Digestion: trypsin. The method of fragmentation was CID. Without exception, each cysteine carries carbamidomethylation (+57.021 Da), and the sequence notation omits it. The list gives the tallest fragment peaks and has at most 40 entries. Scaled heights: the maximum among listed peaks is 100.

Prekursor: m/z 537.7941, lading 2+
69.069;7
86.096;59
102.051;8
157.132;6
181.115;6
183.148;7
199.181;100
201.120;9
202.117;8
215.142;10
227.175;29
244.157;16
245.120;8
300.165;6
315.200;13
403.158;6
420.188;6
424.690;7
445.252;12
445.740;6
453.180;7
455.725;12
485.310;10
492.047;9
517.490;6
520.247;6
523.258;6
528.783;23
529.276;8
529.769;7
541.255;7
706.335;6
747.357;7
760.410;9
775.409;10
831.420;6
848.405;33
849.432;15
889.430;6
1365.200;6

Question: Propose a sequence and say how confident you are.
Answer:
1) LITDM(+15.99)GLAPK: secure, 99%

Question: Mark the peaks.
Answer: 315.200 [y3+], 485.310 [y5+], 747.357 [y7+], 848.405 [y8+], 227.175 [b2+], 831.420 [b8+], 199.181 [a2+], 528.783 [p-H2O++], 529.276 [p-NH3++], 86.096 [immonium L/I]

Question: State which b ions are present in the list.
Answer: b2 and b8.

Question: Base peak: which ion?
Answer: The annotation at m/z 199.181 is a2+, which stands for the first 2 residues (LI), charge 1+, minus CO.

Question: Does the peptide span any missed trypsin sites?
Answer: No, none.